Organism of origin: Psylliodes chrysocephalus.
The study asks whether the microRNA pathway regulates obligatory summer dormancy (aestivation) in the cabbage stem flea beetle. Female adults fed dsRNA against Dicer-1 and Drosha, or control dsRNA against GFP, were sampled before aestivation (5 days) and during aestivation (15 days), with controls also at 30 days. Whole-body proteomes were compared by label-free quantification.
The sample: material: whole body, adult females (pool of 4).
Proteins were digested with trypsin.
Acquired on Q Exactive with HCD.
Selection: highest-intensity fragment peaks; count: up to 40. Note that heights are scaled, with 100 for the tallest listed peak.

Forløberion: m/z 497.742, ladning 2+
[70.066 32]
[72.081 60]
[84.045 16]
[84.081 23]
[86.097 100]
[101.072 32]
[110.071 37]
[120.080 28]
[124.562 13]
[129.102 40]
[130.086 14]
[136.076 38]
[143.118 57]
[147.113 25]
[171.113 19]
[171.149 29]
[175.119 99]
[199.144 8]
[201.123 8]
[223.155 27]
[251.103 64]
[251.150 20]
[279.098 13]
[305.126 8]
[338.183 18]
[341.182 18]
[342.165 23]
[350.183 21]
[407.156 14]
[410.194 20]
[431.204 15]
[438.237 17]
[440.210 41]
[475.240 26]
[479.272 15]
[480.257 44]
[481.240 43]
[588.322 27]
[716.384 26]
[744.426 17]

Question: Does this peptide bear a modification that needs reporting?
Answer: No, nothing to report.

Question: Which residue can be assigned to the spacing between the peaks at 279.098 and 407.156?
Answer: Observed difference: 128.058. Matching residue: glutamine (Q). Residue mass: 128.059.

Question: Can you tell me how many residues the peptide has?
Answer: Length: 7 residues.

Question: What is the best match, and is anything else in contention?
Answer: DYQLHYR
Probability correct: 98%

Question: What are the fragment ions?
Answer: 175.12 y1 +R | 338.18 y2 +Y | 475.24 y3 +H | 588.32 y4 +L | 716.38 y5 +Q | 279.10 b2 +DY | 407.16 b3 +Q | 350.18 y5-NH3(2+) | 251.10 a2 | 223.16 int LH-CO | 251.15 int LH | 84.05 Q-NH3 immonium | 86.10 L/I immonium | 101.07 Q immonium | 110.07 H immonium | 136.08 Y immonium

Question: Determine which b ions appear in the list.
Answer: b2 and b3.